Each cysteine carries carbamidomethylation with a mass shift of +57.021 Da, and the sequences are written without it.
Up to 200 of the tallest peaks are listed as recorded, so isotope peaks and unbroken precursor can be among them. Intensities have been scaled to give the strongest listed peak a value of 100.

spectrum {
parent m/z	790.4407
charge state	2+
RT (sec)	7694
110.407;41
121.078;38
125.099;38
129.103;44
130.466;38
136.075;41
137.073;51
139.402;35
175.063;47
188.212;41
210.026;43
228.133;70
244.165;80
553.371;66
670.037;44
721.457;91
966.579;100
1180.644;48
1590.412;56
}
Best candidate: GLGATDVSSAPAPVLPK, 90%
Modifications: none
Molecular formula: C70H118N18O23
Bond coverage: 5 of 16
Protein match: non-specific serine/threonine protein kinase (PHOTA1, Q6BCU1)
Organism: Physcomitrium patens
Observed mass: 1578.867 Da
Residues the ladder does not order: G1-G3, A4-T5, D6-A10, P11-A12, P13-L15, P16-K17
Fragment ions: 129.103 y1-H2O, 228.133 b3, 244.165 y2, 553.371 y5, 721.457 y7, 1180.644 y12

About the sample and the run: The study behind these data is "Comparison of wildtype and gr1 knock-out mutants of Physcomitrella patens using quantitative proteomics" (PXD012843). Sample species: Physcomitrium patens. Sample conditions: material: protonema; treatment: high light; time: 1 h; mixed genotypes: wild type background (plastid roGFP2 sensor line) and gr1 knockout. Digestion was done with trypsin. Setup: Q Exactive, HCD.